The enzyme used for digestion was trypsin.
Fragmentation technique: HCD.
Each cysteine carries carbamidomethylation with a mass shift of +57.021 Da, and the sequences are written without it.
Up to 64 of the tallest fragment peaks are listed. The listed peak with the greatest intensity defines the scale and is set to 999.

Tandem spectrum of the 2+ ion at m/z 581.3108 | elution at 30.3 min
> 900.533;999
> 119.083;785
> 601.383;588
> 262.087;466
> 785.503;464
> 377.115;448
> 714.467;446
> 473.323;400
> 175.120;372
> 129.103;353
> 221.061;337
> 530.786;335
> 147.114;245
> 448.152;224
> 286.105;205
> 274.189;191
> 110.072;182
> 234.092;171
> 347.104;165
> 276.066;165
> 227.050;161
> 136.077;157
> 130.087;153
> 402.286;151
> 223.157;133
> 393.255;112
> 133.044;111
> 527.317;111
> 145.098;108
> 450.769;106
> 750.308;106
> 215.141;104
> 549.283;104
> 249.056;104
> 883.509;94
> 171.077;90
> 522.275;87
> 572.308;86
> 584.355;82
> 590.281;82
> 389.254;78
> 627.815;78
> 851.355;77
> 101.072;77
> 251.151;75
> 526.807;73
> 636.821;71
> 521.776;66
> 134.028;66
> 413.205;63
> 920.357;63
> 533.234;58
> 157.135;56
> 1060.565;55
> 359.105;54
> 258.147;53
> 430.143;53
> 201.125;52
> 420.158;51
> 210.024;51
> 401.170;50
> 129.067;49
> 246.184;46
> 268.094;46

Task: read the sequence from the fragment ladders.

The precursor is at m/z 581.3108, its charge is 2+, and its neutral mass is 1160.607 Da.

Start at 19.018 (water plus a proton) and follow the y series from the C-terminus:
y1 175.120: +156.102 = R
y2 274.189: +99.069 = V
y3 402.286: +128.097 = K
y4 473.323: +71.037 = A
y5 601.383: +128.060 = Q
y6 714.467: +113.084 = L/I
y7 785.503: +71.036 = A
y8 900.533: +115.030 = D
y9 1060.565: +160.032 = C(+57.02)
Last y ion to MH+: 101.05 = T

Here is the b series, read from the N-terminus and starting from a proton (1.007):
b2 262.087: +261.080 = possibly C(+57.02) + T, or M(+15.99) + N
b3 377.115: +115.028 = D
b4 448.152: +71.037 = A

Peptide matched to the spectrum: TCDALQAKVR, computed mass 1160.597 Da. The mass differences alone cannot distinguish L from I.

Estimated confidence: high
Peaks accounted for:
m/z 900.533: y8
m/z 601.383: y5
m/z 262.087: b2
m/z 785.503: y7
m/z 377.115: b3
m/z 714.467: y6
m/z 473.323: y4
m/z 175.120: y1
m/z 530.786: y9^2
m/z 448.152: b4
m/z 274.189: y2
m/z 234.092: a2
m/z 347.104: internal CDA
m/z 276.066: internal CD
m/z 402.286: y3
m/z 393.255: y7^2
m/z 133.044: Imm-C(cam)
m/z 450.769: y8^2
m/z 883.509: y8-17
m/z 522.275: y9-17^2
m/z 572.308: parent-18^2
m/z 584.355: y5-17
m/z 101.072: Imm-Q
m/z 521.776: y9-18^2
m/z 1060.565: y9
m/z 359.105: b3-18
m/z 430.143: b4-18
m/z 420.158: a4